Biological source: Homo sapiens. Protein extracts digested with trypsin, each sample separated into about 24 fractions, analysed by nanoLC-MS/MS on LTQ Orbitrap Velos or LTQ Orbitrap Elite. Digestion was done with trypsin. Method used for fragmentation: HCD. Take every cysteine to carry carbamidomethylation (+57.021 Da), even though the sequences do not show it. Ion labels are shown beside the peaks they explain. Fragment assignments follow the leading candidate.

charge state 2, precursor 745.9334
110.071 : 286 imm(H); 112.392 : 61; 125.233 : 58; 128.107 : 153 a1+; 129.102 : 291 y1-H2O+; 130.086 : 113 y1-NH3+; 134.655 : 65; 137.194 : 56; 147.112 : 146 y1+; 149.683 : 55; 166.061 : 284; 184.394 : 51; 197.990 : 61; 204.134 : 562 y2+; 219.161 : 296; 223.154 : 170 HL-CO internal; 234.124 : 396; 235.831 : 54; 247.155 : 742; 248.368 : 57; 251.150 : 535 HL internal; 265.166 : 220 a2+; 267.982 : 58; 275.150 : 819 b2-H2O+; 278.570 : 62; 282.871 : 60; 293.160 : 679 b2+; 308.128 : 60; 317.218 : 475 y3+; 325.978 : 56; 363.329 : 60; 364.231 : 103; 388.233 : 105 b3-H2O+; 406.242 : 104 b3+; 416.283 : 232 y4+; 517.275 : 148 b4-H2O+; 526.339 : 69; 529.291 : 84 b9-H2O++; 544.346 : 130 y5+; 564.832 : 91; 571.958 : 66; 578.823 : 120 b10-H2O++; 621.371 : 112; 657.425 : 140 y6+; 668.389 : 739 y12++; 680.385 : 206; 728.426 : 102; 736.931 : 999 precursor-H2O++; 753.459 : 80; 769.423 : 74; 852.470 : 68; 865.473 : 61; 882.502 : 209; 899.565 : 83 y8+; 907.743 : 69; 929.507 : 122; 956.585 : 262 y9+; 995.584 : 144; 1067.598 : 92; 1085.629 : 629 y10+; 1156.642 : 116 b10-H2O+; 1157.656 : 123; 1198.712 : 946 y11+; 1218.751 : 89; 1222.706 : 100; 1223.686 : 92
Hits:
1. (+42.01)-LHLEGNKLQVLGK, probability 99%
Modifications: acetylation on the N-terminus; Chemical formula: C67H115N19O19; Calculated monoisotopic mass: 1489.8617 Da; Precursor mass error: -6.3 ppm; Matched intensity: 67%; Source protein: Leucine-rich alpha-2-glycoprotein (LRG1, P02750); Protein positions: 217-229; Taxon: Homo sapiens